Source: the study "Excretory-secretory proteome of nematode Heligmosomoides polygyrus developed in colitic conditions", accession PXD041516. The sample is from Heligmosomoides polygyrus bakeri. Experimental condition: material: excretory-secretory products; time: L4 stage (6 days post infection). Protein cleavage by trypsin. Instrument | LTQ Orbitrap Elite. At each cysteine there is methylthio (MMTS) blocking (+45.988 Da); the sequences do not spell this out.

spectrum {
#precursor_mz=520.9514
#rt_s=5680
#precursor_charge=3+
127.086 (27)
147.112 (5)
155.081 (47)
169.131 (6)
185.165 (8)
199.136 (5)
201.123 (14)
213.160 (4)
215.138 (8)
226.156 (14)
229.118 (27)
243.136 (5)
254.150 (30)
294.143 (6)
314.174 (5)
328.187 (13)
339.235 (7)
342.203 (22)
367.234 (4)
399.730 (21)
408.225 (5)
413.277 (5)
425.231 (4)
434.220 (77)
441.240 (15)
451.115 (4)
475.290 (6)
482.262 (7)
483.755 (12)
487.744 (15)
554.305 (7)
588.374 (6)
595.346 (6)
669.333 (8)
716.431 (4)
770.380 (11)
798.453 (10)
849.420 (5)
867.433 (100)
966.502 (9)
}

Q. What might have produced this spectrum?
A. GPVLDIVPTDIHER
Conf.: confident, 99%

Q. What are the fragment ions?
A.
127.09: a2
155.08: b2
185.17: VL-28 internal
201.12: LD-28 internal
213.16: VL internal
226.16: a3
229.12: LD internal
254.15: b3
328.19: VLD internal
342.20: LDI internal
367.23: b4
434.22: y7^2+
482.26: b5
483.76: y8^2+
554.31: y4
595.35: b6
669.33: y5
770.38: y6
849.42: y7-18
867.43: y7
966.50: y8

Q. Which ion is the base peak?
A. What appears at m/z 867.433 is y7, namely the last 7 residues (PTDIHER), charge 1+.

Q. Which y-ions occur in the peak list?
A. y4, y5, y6, y7 and y8.

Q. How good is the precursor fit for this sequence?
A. Using the theoretical m/z of 520.9509, one obtains an error of +1.0 ppm.

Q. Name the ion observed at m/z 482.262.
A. m/z 482.262 = b5; the first 5 residues (GPVLD), charge 1+.